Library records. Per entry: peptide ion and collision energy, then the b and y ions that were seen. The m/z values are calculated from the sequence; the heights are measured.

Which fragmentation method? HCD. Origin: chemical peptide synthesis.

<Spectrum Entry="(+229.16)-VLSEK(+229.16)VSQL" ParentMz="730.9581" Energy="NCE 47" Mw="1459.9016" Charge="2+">
<mzs>329.2386 442.3227 529.3547 658.3973 508.3312 803.5188 1019.5934 557.8654 601.3815 347.1925 1132.6775 132.1019</mzs>
<intensities>100 36 23 22 11 4 4 3 3 2 2 1</intensities>
<ann>"b1" "b2" "b3" "b4" "b5++" "y5" "y7" "b6++" "b7++" "y3" "y8" "y1"</ann>
</Spectrum>

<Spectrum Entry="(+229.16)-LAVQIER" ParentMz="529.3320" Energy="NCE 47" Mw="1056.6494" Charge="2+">
<mzs>175.1190 414.2914 513.3598 343.2543 641.4184 715.4097 304.1616 417.2456 545.3042 644.3726 754.5024</mzs>
<intensities>100 84 61 40 34 12 9 7 4 4 2</intensities>
<ann>"y1" "b2" "b3" "b1" "b4" "y6" "y2" "y3" "y4" "y5" "b5"</ann>
</Spectrum>

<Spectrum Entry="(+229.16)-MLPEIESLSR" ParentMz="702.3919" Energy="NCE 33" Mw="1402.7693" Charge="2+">
<mzs>474.2948 930.4891 361.2107 700.3901 462.2671 1043.5731 942.5168 175.1190 704.3937 813.4742 1029.5488 1229.6649 465.7482 1142.6328 833.4363 522.2902 262.1510 375.2350</mzs>
<intensities>100 92 79 45 41 37 31 30 29 17 10 10 7 7 6 5 4 3</intensities>
<ann>"b2" "y8" "b1" "b4" "y4" "y9" "b6" "y1" "y6" "b5" "b7" "b9" "y8++" "b8" "y7" "y9++" "y2" "y3"</ann>
</Spectrum>

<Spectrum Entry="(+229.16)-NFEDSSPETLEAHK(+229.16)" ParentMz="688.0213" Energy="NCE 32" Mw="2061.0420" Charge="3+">
<mzs>909.4152 513.3347 584.3718 376.2757 713.4144 257.1710 735.3511 577.3243 292.6895 1135.5105 822.3831 826.4984 464.2767 1236.5582 357.2108 413.7528 927.5461 620.3242 1478.6848 1153.6415 491.2816 1549.7219 344.2131 664.3564 843.8940 1056.5887 1349.6422 620.8404 721.8699 859.9254 528.7980 786.3912</mzs>
<intensities>100 78 60 59 51 41 28 25 23 22 21 18 17 15 13 11 11 10 8 7 6 6 5 5 4 4 4 2 2 2 1 1</intensities>
<ann>"b6" "y2" "y3" "y1" "y4" "y2++" "b4" "y8++" "y3++" "b8" "b5" "y5" "y6++" "b9" "y4++" "y5++" "y6" "b3" "b11" "y8" "b2" "b12" "b1" "y10++" "b13++" "y7" "b10" "y9++" "y11++" "y13++" "y7++" "y12++"</ann>
</Spectrum>

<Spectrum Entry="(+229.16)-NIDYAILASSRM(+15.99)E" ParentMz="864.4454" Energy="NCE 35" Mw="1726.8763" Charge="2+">
<mzs>572.3242 344.2131 806.4246 919.5087 717.4011 457.2972 735.3875 1032.5928 295.0958 1103.6299 1156.5667</mzs>
<intensities>100 65 45 35 30 25 20 15 10 10 5</intensities>
<ann>"b3" "b1" "b5" "b6" "b11++" "b2" "b4" "b7" "y2" "b8" "y10"</ann>
</Spectrum>

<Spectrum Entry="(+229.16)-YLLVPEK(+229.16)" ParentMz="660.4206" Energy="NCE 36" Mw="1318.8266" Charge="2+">
<mzs>602.3711 619.4017 718.4701 506.3176 393.2336 701.4395 376.2757 814.5236 927.6076 505.3183 815.5228 944.5654</mzs>
<intensities>100 57 45 33 28 23 19 12 10 5 2 2</intensities>
<ann>"y3" "b3" "b4" "b2" "b1" "y4" "y1" "y5" "y6" "y2" "b5" "b6"</ann>
</Spectrum>

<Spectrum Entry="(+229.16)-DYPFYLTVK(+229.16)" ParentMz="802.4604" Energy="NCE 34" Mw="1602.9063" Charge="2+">
<mzs>345.1971 508.2605 376.2757 576.3918 1096.6604 475.3441 689.4759 752.3817 915.4450 852.5392 1028.5291 605.3132 1259.7238 1129.5768 999.6076 630.3655 1228.6451 548.8339</mzs>
<intensities>100 95 69 47 47 29 29 22 21 18 15 11 11 10 8 6 5 3</intensities>
<ann>"b1" "b2" "y1" "y3" "y7" "y2" "y4" "b4" "b5" "y5" "b6" "b3" "y8" "b7" "y6" "y8++" "b8" "y7++"</ann>
</Spectrum>

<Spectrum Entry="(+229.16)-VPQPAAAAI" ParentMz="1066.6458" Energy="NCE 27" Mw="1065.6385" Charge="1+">
<mzs>738.4145 329.2386 513.3031 554.3500 864.5141 935.5512 793.4769 722.4398 426.2914 651.4027 641.3617</mzs>
<intensities>100 47 46 42 27 23 22 15 3 2 1</intensities>
<ann>"y8" "b1" "y6" "b3" "b7" "b8" "b6" "b5" "b2" "b4" "y7"</ann>
</Spectrum>

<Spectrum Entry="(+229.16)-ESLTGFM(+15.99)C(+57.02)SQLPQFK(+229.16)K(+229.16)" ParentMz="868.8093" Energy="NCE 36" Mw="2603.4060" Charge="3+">
<mzs>1105.7134 553.3604 864.4664 717.3980 376.2757 660.3766 559.3289 359.2128 609.9023 446.2448 880.6021 1011.5018 733.5336 1218.7975 1008.6606 440.8047 797.4630 1386.6230 673.9316 1258.5646 1499.7072 367.2704 504.8340 1115.0760 1171.5325 1346.8561 1433.8881 973.0256 1023.5494 1123.6075</mzs>
<intensities>100 74 45 29 20 20 18 15 15 13 12 12 10 9 7 5 4 4 3 3 3 2 2 2 2 2 2 1 1 1</intensities>
<ann>"y5" "y5++" "b6" "b5" "y1" "b4" "b3" "b1" "y6++" "b2" "y3" "b7" "y2" "y6" "y4" "y3++" "y9++" "b10" "y7++" "b9" "b11" "y2++" "y4++" "b15++" "b8" "y7" "y8" "y12++" "y13++" "y15++"</ann>
</Spectrum>

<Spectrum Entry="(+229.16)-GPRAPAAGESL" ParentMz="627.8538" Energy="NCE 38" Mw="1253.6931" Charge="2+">
<mzs>518.7905 219.1339 562.3065 132.1019 454.2692 425.7585 1036.5737 390.2399 287.1917 540.3455 644.3250 907.5311 611.3827 850.5096 779.4725 968.5160 354.7213 476.2351 715.3621 1123.6057 348.1765</mzs>
<intensities>100 58 52 20 17 11 11 10 9 7 7 6 5 5 4 4 3 2 2 2 1</intensities>
<ann>"b9++" "y2" "b10++" "y1" "b8++" "b7++" "b9" "b6++" "b1" "b3" "y7" "b8" "b4" "b7" "b6" "y10" "b5++" "y5" "y8" "b10" "y3"</ann>
</Spectrum>

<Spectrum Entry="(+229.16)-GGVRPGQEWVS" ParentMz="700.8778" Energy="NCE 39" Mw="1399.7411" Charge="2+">
<mzs>505.7827 598.8223 648.3565 1010.5580 443.2816 441.2614 802.3730 1196.6373 205.1183 377.2321 287.1917 344.2131 1114.5640 881.5154</mzs>
<intensities>100 84 45 14 11 10 8 8 7 7 5 5 5 3</intensities>
<ann>"b8++" "b9++" "b10++" "b8" "b3" "b7++" "y7" "b9" "y2" "b6++" "b1" "b2" "y10" "b7"</ann>
</Spectrum>

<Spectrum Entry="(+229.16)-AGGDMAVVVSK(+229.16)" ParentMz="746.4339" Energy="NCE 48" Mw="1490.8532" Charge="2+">
<mzs>530.2772 732.3548 661.3177 301.2073 463.3078 831.4232 376.2757 562.3762 358.2288 415.2502 661.4446 930.4916 760.5130 1029.5601</mzs>
<intensities>100 56 39 23 23 23 19 12 10 7 7 7 2 1</intensities>
<ann>"b4" "b6" "b5" "b1" "y2" "b7" "y1" "y3" "b2" "b3" "y4" "b8" "y5" "b9"</ann>
</Spectrum>

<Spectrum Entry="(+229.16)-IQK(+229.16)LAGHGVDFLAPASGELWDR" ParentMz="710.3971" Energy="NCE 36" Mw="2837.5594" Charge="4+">
<mzs>493.3012 1030.4952 739.4482 812.9824 862.4053 421.9361 542.3240 933.4424 1101.5323 515.7513 535.3604 869.5244 175.1190 603.8898 632.4005 905.0430 402.9290 454.9589 775.3734 580.0187 589.3093 681.9348 506.8496 476.2252 343.2543 471.3311 603.6978 718.3519 1214.6165 290.1459 551.2698</mzs>
<intensities>100 53 37 20 19 18 18 15 12 11 11 11 10 10 9 8 7 7 7 5 5 5 4 3 2 2 2 2 2 1 1</intensities>
<ann>"b10+++" "y9" "b10++" "b11++" "y7" "b8+++" "b11+++" "y8" "y10" "y9++" "b6++" "b12++" "y1" "b7++" "b8++" "b13++" "b7+++" "b9+++" "y6" "b12+++" "y4" "b9++" "b5++" "y3" "b1" "b4++" "b13+++" "y5" "y11" "y2" "y10++"</ann>
</Spectrum>